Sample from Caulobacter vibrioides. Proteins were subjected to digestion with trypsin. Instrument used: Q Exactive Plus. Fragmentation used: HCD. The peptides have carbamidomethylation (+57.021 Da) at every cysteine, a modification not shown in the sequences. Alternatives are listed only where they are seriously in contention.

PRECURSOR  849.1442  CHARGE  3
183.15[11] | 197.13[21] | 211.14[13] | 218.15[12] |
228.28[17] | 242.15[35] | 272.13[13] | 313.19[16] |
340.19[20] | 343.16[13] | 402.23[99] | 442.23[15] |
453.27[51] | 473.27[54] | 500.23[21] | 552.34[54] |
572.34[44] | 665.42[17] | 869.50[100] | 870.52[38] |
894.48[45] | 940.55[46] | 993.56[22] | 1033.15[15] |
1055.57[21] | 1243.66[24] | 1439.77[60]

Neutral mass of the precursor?
By the relation M = (m/z − 1.00728) × 3, M is 2544.411 Da.

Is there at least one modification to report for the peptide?
None to report.

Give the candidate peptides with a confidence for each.
AVAAEPIEIVLPVSTDAPTVVAPSAK, probability 99%

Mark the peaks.
869.50: y9, 402.23: y4, 1439.77: y15, 552.34: int(PIEIV), 473.27: y5, 453.27: int(PIEI), 940.55: y10, 894.48: b9, 572.34: y6, 242.15: b3, 1243.66: y13, 993.56: b10, 1055.57: y11, 197.13: int(PV), 500.23: int(PVSTD), 340.19: int(EPI), 665.42: int(PIEIVL), 313.19: b4, 442.23: b5, 272.13: int(AAE), 211.14: int(PI), 218.15: y2, 183.15: int(PI-CO)

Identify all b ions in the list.
b3, b4, b5, b9 and b10.

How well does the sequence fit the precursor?
The expected m/z is 849.1423, making the error +2.2 ppm.

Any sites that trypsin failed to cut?
No site was missed.

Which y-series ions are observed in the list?
y2, y4, y5, y6, y9, y10, y11, y13 and y15.